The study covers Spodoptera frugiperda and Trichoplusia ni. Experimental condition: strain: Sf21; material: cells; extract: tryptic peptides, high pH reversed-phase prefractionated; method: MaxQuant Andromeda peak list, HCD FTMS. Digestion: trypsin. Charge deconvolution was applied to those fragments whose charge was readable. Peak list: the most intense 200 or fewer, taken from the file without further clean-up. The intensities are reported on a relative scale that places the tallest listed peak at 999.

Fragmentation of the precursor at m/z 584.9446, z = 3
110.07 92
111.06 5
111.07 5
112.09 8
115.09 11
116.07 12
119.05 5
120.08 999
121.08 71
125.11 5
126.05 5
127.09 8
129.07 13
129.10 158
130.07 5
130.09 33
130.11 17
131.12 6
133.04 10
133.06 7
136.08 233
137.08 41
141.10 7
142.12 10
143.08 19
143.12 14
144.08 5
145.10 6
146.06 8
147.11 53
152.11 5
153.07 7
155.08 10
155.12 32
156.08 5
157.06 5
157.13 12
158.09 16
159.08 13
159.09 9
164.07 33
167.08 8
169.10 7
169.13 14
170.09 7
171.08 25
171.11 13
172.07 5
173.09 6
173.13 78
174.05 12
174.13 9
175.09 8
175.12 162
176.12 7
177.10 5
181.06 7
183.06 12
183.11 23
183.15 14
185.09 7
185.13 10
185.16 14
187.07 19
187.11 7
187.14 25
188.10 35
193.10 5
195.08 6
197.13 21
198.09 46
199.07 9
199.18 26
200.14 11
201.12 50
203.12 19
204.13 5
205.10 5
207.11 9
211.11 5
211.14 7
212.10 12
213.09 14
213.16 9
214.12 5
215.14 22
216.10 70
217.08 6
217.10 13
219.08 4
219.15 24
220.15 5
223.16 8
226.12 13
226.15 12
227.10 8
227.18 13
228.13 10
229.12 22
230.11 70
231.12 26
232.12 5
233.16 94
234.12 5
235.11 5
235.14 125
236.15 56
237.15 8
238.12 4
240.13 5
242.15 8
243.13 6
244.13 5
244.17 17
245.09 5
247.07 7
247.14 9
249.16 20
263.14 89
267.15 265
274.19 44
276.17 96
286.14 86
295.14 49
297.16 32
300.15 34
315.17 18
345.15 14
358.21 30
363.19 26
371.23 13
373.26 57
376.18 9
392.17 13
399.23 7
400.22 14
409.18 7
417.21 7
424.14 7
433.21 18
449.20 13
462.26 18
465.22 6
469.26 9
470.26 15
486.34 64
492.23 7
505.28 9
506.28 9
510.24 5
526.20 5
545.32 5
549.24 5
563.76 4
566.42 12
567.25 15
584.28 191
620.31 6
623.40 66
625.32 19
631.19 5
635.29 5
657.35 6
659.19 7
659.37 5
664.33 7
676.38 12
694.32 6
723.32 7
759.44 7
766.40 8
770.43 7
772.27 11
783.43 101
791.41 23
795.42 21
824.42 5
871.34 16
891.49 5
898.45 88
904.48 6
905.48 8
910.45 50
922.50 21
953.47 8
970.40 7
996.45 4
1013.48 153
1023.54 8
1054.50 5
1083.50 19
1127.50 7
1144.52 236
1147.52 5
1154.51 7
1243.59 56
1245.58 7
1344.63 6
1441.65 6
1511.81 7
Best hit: FFNTVMDDC[Carbamidomethyl]HLVVR
Probability: 99%
Close rivals: none
Molecular formula: C77H117N21O22S2
Intensity explained: 52%
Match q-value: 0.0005
Precursor neutral mass: 1751.812 Da
Residues whose order the peaks leave open: none
Marked peaks: {"120.08": "imm. F", "267.15": "a2", "1144.52": "y9", "175.12": "y1", "1013.48": "y8", "783.43": "y6", "110.07": "imm. H", "898.45": "y7", "173.13": "internal TV-CO", "121.08": "imm. F iso1", "216.10": "internal NT", "623.40": "y5", "486.34": "y4", "373.26": "y3", "1243.59": "y10", "201.12": "internal TV", "295.14": "b2", "198.09": "internal NT-H2O", "274.19": "y2", "188.10": "internal NT-CO", "297.16": "internal NTV-H2O", "231.12": "internal VM", "183.11": "internal TV-H2O", "203.12": "internal VM-CO", "315.17": "internal NTV", "158.09": "y1-NH3", "185.16": "internal LV-CO", "217.10": "internal NT iso1", "133.04": "imm. C(cam)", "213.16": "internal LV", "174.13": "internal TV-CO iso1", "766.40": "y6-NH3", "112.09": "imm. R-NH3", "492.23": "b4-H2O", "970.40": "b8", "176.12": "y1 iso1", "1127.50": "y9-NH3", "409.18": "b3", "247.07": "internal MD", "723.32": "b6-NH3", "1441.65": "y12-NH3", "1344.63": "y11", "111.07": "imm. H iso1", "232.12": "internal VM iso1", "510.24": "b4", "526.20": "internal DC[Carbamidomethyl]HL", "563.76": "y9-H2O^2+", "996.45": "y8-NH3", "219.08": "internal MD-CO"}